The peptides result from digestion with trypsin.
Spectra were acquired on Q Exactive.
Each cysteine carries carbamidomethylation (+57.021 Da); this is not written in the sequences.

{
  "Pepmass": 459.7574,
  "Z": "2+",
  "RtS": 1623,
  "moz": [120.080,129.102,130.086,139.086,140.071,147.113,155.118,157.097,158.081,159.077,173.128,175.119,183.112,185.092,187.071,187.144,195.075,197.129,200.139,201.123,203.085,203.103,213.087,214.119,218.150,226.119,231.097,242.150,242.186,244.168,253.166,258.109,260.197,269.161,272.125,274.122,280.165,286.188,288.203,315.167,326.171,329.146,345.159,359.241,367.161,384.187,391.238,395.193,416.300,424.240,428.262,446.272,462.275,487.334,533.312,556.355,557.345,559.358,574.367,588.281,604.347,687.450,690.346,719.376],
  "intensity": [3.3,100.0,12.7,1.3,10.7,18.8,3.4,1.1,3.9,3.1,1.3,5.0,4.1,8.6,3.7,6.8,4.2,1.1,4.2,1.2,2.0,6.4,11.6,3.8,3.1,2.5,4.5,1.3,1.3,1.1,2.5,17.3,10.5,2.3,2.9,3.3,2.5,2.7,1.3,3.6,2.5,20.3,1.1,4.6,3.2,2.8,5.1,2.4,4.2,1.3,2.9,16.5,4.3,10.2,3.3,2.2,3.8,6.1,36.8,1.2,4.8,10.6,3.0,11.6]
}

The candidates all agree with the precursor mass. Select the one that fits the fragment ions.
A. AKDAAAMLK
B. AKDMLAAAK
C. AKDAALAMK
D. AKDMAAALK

A
Tally of matched b and y ions: 10 for A, 7 for B, 8 for C and 8 for D.

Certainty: 0.99
Peak assignments: 129.102 = y1-H2O, 130.086 = y1-NH3, 147.113 = y1, 183.112 = b2-NH3, 185.092 = b4-NH3++, 200.139 = b2, 214.119 = int AAA, 242.186 = y2-H2O, 258.109 = int DAA, 260.197 = y2, 274.122 = int AAM, 315.167 = b3, 329.146 = int DAAA, 345.159 = int AAAM, 391.238 = y3, 424.240 = y8++, 462.275 = y4, 533.312 = y5, 604.347 = y6, 719.376 = y7
Apparently also in the isolation window: ETISALRK, charge 2, m/z 459.27; its peaks: 231.097 = b2, 416.300 = y3, 487.334 = y4, 574.367 = y5, 687.450 = y6